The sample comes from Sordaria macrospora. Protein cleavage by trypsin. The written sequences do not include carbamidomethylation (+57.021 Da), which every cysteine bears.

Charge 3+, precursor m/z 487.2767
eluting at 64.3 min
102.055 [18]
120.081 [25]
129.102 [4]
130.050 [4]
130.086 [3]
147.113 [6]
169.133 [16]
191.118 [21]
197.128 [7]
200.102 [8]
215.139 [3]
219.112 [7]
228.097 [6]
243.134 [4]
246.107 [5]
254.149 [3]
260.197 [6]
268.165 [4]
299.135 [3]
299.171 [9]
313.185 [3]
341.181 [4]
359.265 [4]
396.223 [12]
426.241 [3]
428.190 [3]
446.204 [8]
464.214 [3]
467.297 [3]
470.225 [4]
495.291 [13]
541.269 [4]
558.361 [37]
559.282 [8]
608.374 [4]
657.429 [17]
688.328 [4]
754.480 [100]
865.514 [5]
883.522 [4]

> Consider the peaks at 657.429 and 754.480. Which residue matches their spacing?
The distance between the peaks is 97.051, which fits the residue mass of proline (P), 97.053.

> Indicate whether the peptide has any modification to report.
Modifications to report: none.

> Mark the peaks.
y1	147.113
y2	260.197
y3	359.265
y5	558.361
y6	657.429
y7	754.480
y8	883.522
b2	219.112
b5	464.214
y1-H2O	129.102
y1-NH3	130.086
y8-H2O	865.514
b5-H2O	446.204
b6-H2O	559.282
b7-H2O	688.328
a2	191.118
internal PV-CO	169.133
internal PV	197.128
internal AQ	200.102
internal TL	215.139
internal SGT-H2O	228.097
internal LE	243.134
internal SGT	246.107
internal PVA	268.165
internal VAQ	299.171
internal PVAQ	396.223
internal PVAQV	495.291
internal PVAQVL	608.374
Imm-E	102.055
Imm-F	120.081

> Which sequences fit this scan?
AFSGTLEPVAQVLK
Chance of being right: 99%
Competing matches: none

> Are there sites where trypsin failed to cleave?
No site was missed.

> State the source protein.
non-chaperonin molecular chaperone ATPase (SMACR_04972, A0A8S8ZGD3), residues 398 to 411.